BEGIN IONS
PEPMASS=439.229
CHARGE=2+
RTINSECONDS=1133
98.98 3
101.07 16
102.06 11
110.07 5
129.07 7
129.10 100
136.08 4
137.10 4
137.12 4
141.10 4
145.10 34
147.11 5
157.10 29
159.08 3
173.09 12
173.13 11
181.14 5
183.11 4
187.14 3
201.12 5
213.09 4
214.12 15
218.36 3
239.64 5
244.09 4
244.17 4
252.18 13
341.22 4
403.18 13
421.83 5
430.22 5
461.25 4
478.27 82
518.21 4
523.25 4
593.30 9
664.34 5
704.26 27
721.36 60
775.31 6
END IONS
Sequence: GVGADPEAR(+6.02) (prob. 0.99)
Modified residues: a heavy SILAC label on R9
Cleavages seen: 6 of 8
Source protein: Ribosomal RNA processing protein 1 homolog A (RRP1, P56182)
Residues: 395-403
Organism: Homo sapiens
Measured neutral mass: 876.443 Da
Residues whose order the peaks leave open: G1-V2, P6-E7
Peak identities: 101.07 -> internal GA-28, 102.06 -> imm(E), 129.07 -> internal GA, 129.10 -> a2, 157.10 -> b2, 181.14 -> y1, 213.09 -> internal DP, 214.12 -> b3, 239.64 -> y4^2, 244.09 -> internal GAD, 252.18 -> y2, 430.22 -> p-18^2, 461.25 -> y4-17, 478.27 -> y4, 593.30 -> y5, 664.34 -> y6, 721.36 -> y7

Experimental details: organism=Homo sapiens. Conditions of this sample: strain: HAP1; material: cells; dose: 5 µM; time: 4 hours; extract: diGly (ubiquitin remnant) peptide enrichment. Protease for the digest: trypsin. Spectra were recorded on Q Exactive Plus using HCD fragmentation.